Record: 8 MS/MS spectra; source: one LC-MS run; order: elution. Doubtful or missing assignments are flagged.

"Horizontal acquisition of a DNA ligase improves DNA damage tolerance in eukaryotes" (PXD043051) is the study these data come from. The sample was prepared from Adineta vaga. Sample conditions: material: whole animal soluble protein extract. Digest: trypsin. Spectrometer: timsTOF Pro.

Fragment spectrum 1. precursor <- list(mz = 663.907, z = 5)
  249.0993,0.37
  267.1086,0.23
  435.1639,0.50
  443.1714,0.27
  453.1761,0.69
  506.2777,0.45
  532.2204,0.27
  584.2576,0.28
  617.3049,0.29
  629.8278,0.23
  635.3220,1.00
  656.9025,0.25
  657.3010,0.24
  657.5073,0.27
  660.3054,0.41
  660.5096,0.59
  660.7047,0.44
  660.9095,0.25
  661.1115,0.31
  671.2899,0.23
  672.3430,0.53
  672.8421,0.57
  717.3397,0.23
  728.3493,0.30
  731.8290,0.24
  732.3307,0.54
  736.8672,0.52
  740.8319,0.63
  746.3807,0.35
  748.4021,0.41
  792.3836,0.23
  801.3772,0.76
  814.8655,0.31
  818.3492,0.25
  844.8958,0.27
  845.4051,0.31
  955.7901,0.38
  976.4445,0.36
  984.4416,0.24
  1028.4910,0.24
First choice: unassigned

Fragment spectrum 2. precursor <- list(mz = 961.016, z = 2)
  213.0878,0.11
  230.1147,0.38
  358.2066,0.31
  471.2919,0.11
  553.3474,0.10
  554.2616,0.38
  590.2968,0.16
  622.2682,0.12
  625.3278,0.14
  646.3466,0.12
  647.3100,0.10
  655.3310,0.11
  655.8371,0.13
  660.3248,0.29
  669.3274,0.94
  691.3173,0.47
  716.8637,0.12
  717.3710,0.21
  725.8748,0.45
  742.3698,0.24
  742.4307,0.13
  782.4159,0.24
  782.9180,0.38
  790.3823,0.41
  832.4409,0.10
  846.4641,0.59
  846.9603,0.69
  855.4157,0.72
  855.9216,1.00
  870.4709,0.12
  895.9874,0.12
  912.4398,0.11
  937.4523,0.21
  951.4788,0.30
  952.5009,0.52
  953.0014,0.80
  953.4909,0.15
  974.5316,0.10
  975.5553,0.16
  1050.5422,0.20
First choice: SLSEHHVFLEGTLLKPN
How sure: 99%
Not ruled out: none found
Modified residues: none; Cleavages seen: 10 of 16; Cleavage: one end was not made by the enzyme; Order taken from the database: S1-H5, G11-T12, P16-N17
Peak assignments:
  213.0878,0.11 [y2-NH3]
  230.1147,0.38 [y2]
  358.2066,0.31 [y3]
  471.2919,0.11 [y4]
  553.3474,0.10 [?]
  554.2616,0.38 [b5]
  590.2968,0.16 [b10 2+]
  622.2682,0.12 [?]
  625.3278,0.14 [?]
  646.3466,0.12 [?]
  647.3100,0.10 [?]
  655.3310,0.11 [?]
  655.8371,0.13 [?]
  660.3248,0.29 [b12-H2O 2+]
  669.3274,0.94 [b12 2+]
  691.3173,0.47 [b6]
  716.8637,0.12 [b13-H2O 2+]
  717.3710,0.21 [b13-H2O 2+ 13C]
  725.8748,0.45 [b13 2+]
  742.3698,0.24 [?]
  742.4307,0.13 [?]
  782.4159,0.24 [b14 2+]
  782.9180,0.38 [b14 2+ 13C]
  790.3823,0.41 [b7]
  832.4409,0.10 [?]
  846.4641,0.59 [b15 2+]
  846.9603,0.69 [b15 2+ 13C]
  855.4157,0.72 [?]
  855.9216,1.00 [?]
  870.4709,0.12 [?]
  895.9874,0.12 [?]
  912.4398,0.11 [?]
  937.4523,0.21 [b8]
  951.4788,0.30 [?]
  952.5009,0.52 [parent-NH3 2+]
  953.0014,0.80 [parent-NH3 2+ 13C]
  953.4909,0.15 [?]
  974.5316,0.10 [?]
  975.5553,0.16 [?]
  1050.5422,0.20 [b9]

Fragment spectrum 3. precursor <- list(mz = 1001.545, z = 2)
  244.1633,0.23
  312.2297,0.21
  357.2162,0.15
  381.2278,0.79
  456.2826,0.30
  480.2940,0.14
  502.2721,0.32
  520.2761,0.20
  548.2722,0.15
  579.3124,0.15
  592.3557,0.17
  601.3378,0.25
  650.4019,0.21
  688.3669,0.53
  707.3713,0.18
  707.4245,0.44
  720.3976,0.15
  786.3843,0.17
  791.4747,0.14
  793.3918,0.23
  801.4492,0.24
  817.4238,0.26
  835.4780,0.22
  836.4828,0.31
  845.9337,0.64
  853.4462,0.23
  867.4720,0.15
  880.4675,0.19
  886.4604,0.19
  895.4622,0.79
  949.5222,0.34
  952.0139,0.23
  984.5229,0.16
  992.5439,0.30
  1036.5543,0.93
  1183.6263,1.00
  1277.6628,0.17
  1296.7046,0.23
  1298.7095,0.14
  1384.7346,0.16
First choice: VLVGSYSIFSNQGGLVHPK
How sure: 75%
Not ruled out: anything else (prob. 25%)
Peak assignments:
  244.1633,0.23 [y2]
  312.2297,0.21 [b3]
  357.2162,0.15 [internal-LVGS]
  381.2278,0.79 [y3]
  456.2826,0.30 [b5]
  480.2940,0.14 [y4]
  502.2721,0.32 [?]
  520.2761,0.20 [?]
  548.2722,0.15 [?]
  579.3124,0.15 [?]
  592.3557,0.17 [?]
  601.3378,0.25 [b6-H2O]
  650.4019,0.21 [y6]
  688.3669,0.53 [b7-H2O]
  707.3713,0.18 [?]
  707.4245,0.44 [y7]
  720.3976,0.15 [?]
  786.3843,0.17 [?]
  791.4747,0.14 [?]
  793.3918,0.23 [?]
  801.4492,0.24 [b8-H2O]
  817.4238,0.26 [y15 2+]
  835.4780,0.22 [y8]
  836.4828,0.31 [?]
  845.9337,0.64 [y16 2+]
  853.4462,0.23 [?]
  867.4720,0.15 [?]
  880.4675,0.19 [?]
  886.4604,0.19 [y17-H2O 2+]
  895.4622,0.79 [y17 2+]
  949.5222,0.34 [y9]
  952.0139,0.23 [y18 2+]
  984.5229,0.16 [?]
  992.5439,0.30 [parent-H2O 2+]
  1036.5543,0.93 [y10]
  1183.6263,1.00 [y11]
  1277.6628,0.17 [b12-H2O]
  1296.7046,0.23 [y12]
  1298.7095,0.14 [?]
  1384.7346,0.16 [?]

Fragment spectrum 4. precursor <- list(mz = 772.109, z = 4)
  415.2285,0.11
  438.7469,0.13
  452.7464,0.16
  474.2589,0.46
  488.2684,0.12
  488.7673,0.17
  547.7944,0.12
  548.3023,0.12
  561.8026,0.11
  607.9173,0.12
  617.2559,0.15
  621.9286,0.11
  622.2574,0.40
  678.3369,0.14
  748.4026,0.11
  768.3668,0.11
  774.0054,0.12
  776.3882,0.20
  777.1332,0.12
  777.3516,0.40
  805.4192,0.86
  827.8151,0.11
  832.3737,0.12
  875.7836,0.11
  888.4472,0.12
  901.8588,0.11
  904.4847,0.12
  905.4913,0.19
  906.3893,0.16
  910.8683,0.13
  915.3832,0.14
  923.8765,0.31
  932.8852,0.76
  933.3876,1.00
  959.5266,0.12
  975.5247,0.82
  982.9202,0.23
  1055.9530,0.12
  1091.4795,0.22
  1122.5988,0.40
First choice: KIGYASQGVAFVPISGWHGDNM[+15.9949]IEPTEK plus a calcium ion in place of two protons (+37.947 Da), site not determined
How sure: 30%
Not ruled out: anything else (prob. 70%)
Peak assignments:
  415.2285,0.11 [?]
  438.7469,0.13 [?]
  452.7464,0.16 [b9 2+]
  474.2589,0.46 [y4]
  488.2684,0.12 [b10 2+]
  488.7673,0.17 [?]
  547.7944,0.12 [?]
  548.3023,0.12 [?]
  561.8026,0.11 [b11 2+]
  607.9173,0.12 [?]
  617.2559,0.15 [?]
  621.9286,0.11 [?]
  622.2574,0.40 [y16 3+]
  678.3369,0.14 [internal-PISGWH]
  748.4026,0.11 [b7]
  768.3668,0.11 [?]
  774.0054,0.12 [?]
  776.3882,0.20 [?]
  777.1332,0.12 [?]
  777.3516,0.40 [?]
  805.4192,0.86 [b8]
  827.8151,0.11 [y14 2+]
  832.3737,0.12 [?]
  875.7836,0.11 [?]
  888.4472,0.12 [?]
  901.8588,0.11 [?]
  904.4847,0.12 [b9]
  905.4913,0.19 [?]
  906.3893,0.16 [?]
  910.8683,0.13 [?]
  915.3832,0.14 [?]
  923.8765,0.31 [y16-H2O 2+]
  932.8852,0.76 [y16 2+]
  933.3876,1.00 [y16 2+ 13C]
  959.5266,0.12 [?]
  975.5247,0.82 [b10]
  982.9202,0.23 [?]
  1055.9530,0.12 [y18 2+]
  1091.4795,0.22 [y19 2+]
  1122.5988,0.40 [b11]

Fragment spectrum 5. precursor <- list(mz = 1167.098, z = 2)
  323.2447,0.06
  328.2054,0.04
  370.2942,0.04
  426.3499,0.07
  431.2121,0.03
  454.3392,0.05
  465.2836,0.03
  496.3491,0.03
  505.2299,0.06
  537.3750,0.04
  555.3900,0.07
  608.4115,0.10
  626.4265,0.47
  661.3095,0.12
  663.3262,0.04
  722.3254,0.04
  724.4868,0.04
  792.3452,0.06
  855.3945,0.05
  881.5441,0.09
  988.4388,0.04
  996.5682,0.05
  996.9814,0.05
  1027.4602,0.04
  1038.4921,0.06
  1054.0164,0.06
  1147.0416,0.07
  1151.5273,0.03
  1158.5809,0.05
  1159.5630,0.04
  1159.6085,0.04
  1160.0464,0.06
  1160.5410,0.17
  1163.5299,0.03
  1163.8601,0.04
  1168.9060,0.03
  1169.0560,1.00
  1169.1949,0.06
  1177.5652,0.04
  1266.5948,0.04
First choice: K[+14.0157]VVITAPSADAPMFVMGVNEDK
How sure: 85%
Not ruled out: anything else (prob. 15%)
Modified residues: methylation on K1; Cleavages seen: 11 of 21; Order taken from the database: K1-V3, P7-A9, P12-M13, F14-V15, G17-V18, N19-K22
Peak assignments:
  323.2447,0.06 [b3-H2O]
  328.2054,0.04 [?]
  370.2942,0.04 [?]
  426.3499,0.07 [?]
  431.2121,0.03 [?]
  454.3392,0.05 [b4]
  465.2836,0.03 [?]
  496.3491,0.03 [?]
  505.2299,0.06 [y4]
  537.3750,0.04 [b5-H2O]
  555.3900,0.07 [b5]
  608.4115,0.10 [b6-H2O]
  626.4265,0.47 [b6]
  661.3095,0.12 [y6]
  663.3262,0.04 [?]
  722.3254,0.04 [?]
  724.4868,0.04 [?]
  792.3452,0.06 [y7]
  855.3945,0.05 [?]
  881.5441,0.09 [b9]
  988.4388,0.04 [?]
  996.5682,0.05 [b10]
  996.9814,0.05 [y19 2+]
  1027.4602,0.04 [?]
  1038.4921,0.06 [y9]
  1054.0164,0.06 [?]
  1147.0416,0.07 [?]
  1151.5273,0.03 [y10-H2O]
  1158.5809,0.05 [parent-NH3 2+]
  1159.5630,0.04 [?]
  1159.6085,0.04 [?]
  1160.0464,0.06 [?]
  1160.5410,0.17 [?]
  1163.5299,0.03 [?]
  1163.8601,0.04 [?]
  1168.9060,0.03 [?]
  1169.0560,1.00 [?]
  1169.1949,0.06 [?]
  1177.5652,0.04 [?]
  1266.5948,0.04 [y11]

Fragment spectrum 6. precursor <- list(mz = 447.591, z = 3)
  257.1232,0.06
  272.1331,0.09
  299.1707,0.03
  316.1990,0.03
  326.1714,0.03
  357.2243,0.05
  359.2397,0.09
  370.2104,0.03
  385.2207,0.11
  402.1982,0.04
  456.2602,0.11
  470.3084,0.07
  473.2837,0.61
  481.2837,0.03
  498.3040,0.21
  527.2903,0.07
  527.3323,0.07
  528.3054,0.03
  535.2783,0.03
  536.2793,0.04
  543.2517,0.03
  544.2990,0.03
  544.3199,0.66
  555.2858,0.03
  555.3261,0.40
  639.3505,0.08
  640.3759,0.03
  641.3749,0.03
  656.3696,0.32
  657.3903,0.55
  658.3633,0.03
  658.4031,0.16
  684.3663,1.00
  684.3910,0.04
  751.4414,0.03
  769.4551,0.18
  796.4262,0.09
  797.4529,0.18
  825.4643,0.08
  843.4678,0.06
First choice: no confident match

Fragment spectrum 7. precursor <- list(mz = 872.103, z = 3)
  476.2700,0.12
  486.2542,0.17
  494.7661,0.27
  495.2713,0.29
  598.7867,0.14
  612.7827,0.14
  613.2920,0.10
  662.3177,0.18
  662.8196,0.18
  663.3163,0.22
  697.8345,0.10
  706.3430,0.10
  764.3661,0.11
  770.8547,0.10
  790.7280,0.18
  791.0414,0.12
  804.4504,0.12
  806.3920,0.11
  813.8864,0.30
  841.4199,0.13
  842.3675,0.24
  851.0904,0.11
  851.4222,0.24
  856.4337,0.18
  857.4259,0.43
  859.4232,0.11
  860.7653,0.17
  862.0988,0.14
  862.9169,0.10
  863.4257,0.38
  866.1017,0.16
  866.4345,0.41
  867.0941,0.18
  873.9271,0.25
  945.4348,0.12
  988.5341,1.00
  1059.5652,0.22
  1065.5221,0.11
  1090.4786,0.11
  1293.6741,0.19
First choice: VETGVLKPNM[+15.9949]VVSFAPSSLQTEVK, carrying a calcium ion in place of two protons (+37.947 Da) at an undetermined site
How sure: 35%
Not ruled out: anything else (prob. 65%)
Peak assignments:
  476.2700,0.12 [y4]
  486.2542,0.17 [y9-NH3 2+]
  494.7661,0.27 [y9 2+]
  495.2713,0.29 [y9 2+ 13C]
  598.7867,0.14 [?]
  612.7827,0.14 [?]
  613.2920,0.10 [?]
  662.3177,0.18 [?]
  662.8196,0.18 [?]
  663.3163,0.22 [?]
  697.8345,0.10 [?]
  706.3430,0.10 [?]
  764.3661,0.11 [?]
  770.8547,0.10 [?]
  790.7280,0.18 [?]
  791.0414,0.12 [?]
  804.4504,0.12 [y7]
  806.3920,0.11 [?]
  813.8864,0.30 [b15 2+]
  841.4199,0.13 [?]
  842.3675,0.24 [?]
  851.0904,0.11 [?]
  851.4222,0.24 [?]
  856.4337,0.18 [?]
  857.4259,0.43 [?]
  859.4232,0.11 [?]
  860.7653,0.17 [?]
  862.0988,0.14 [?]
  862.9169,0.10 [?]
  863.4257,0.38 [?]
  866.1017,0.16 [parent-H2O 3+]
  866.4345,0.41 [parent-NH3 3+]
  867.0941,0.18 [?]
  873.9271,0.25 [?]
  945.4348,0.12 [?]
  988.5341,1.00 [y9]
  1059.5652,0.22 [y10]
  1065.5221,0.11 [?]
  1090.4786,0.11 [?]
  1293.6741,0.19 [y12]

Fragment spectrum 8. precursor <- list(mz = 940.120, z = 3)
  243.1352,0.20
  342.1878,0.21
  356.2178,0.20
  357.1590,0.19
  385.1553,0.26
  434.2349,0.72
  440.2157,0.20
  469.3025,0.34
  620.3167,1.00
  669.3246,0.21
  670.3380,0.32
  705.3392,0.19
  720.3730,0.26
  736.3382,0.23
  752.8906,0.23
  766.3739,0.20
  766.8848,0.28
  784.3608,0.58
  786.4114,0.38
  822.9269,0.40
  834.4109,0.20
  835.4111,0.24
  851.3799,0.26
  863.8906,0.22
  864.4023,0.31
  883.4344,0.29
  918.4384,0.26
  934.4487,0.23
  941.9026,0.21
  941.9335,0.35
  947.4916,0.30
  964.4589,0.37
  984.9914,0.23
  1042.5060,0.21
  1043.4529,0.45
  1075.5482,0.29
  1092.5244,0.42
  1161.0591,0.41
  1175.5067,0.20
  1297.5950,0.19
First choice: C[+57.0215]Q[-17.0265]IIHTDIKPENVLMC[+57.0215]VDEEHVR
How sure: 75%
Not ruled out: anything else (prob. 25%)
Peak assignments:
  243.1352,0.20 [?]
  342.1878,0.21 [?]
  356.2178,0.20 [?]
  357.1590,0.19 [a3]
  385.1553,0.26 [b3]
  434.2349,0.72 [?]
  440.2157,0.20 [internal-PENV]
  469.3025,0.34 [?]
  620.3167,1.00 [?]
  669.3246,0.21 [y5]
  670.3380,0.32 [?]
  705.3392,0.19 [?]
  720.3730,0.26 [?]
  736.3382,0.23 [b6]
  752.8906,0.23 [?]
  766.3739,0.20 [b13 2+]
  766.8848,0.28 [?]
  784.3608,0.58 [y6]
  786.4114,0.38 [?]
  822.9269,0.40 [b14 2+]
  834.4109,0.20 [?]
  835.4111,0.24 [?]
  851.3799,0.26 [b7]
  863.8906,0.22 [y14 2+]
  864.4023,0.31 [?]
  883.4344,0.29 [y7]
  918.4384,0.26 [?]
  934.4487,0.23 [parent-NH3 3+]
  941.9026,0.21 [?]
  941.9335,0.35 [?]
  947.4916,0.30 [?]
  964.4589,0.37 [b8]
  984.9914,0.23 [?]
  1042.5060,0.21 [?]
  1043.4529,0.45 [y8]
  1075.5482,0.29 [?]
  1092.5244,0.42 [y18 2+]
  1161.0591,0.41 [y19 2+]
  1175.5067,0.20 [?]
  1297.5950,0.19 [?]